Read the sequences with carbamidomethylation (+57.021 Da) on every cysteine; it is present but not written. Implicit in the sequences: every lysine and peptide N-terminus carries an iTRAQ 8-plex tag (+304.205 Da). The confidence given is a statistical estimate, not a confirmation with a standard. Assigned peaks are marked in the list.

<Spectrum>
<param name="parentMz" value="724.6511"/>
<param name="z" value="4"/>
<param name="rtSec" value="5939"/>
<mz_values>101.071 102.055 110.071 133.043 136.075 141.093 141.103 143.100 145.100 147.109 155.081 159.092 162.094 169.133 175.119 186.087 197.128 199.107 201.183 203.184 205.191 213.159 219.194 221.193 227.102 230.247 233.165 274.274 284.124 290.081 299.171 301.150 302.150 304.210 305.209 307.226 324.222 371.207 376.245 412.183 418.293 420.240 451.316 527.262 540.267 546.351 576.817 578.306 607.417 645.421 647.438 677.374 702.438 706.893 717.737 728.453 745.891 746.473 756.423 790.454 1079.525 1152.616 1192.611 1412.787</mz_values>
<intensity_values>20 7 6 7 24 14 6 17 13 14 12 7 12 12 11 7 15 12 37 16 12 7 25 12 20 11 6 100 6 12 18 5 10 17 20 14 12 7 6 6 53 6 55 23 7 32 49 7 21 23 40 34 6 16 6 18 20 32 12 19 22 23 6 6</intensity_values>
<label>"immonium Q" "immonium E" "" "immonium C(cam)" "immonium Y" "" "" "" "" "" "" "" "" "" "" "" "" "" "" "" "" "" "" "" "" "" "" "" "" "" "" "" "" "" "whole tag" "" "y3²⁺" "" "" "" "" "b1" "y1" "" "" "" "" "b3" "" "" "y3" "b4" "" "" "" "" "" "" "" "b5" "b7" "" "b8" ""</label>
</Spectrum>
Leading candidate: DGTVLCELINALYPEGQAPVK
Posterior probability: 90%
Close rivals: none close
Formula: C115[13C]14H211N31[15N]2O39S
Calculated monoisotopic mass: 2894.5673 Da
Precursor mass error: +2.8 ppm
Intensity explained: 25%
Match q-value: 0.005

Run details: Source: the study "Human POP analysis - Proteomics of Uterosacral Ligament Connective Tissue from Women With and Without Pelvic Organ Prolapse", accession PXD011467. Derived from Homo sapiens. Experimental condition: material: uterosacral ligament connective tissue. Proteins were proteolysed with trypsin. Measurements were performed with Q Exactive as the instrument.